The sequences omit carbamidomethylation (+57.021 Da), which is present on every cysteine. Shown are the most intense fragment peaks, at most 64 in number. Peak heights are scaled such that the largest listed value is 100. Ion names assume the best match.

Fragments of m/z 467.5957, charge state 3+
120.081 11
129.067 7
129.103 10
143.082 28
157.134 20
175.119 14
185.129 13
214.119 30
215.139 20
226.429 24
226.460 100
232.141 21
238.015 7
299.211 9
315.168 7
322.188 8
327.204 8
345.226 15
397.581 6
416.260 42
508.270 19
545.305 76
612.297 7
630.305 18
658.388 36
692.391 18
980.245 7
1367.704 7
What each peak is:
y5 545.305
y4 416.260
y6 658.388
b3 214.119
b2 143.082
y2 232.141
int(IT) 215.139
int(AI-CO) 157.134
b7 630.305
y3 345.226
y1 175.119
int(AI) 185.129
a4 299.211
b4 327.204
b7-H2O 612.297
Peptide call: AAAITSDILEALGR
Confidence in the match: firm, 99%
Monoisotopic mass: 1399.7671 Da | Precursor mass error: -1.3 ppm | Intensity explained: 60% | From protein: Periostin (POSTN, Q15063) | Location: 252-265 | Organism: Homo sapiens | Precursor neutral mass: 1399.765 Da | Order not shown by the fragments: T5-D7

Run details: Species sampled: Homo sapiens. Sample conditions: material: decellularized placental extracellular matrix. Digestion was done with trypsin. For these measurements the instrument was Orbitrap Exploris 480.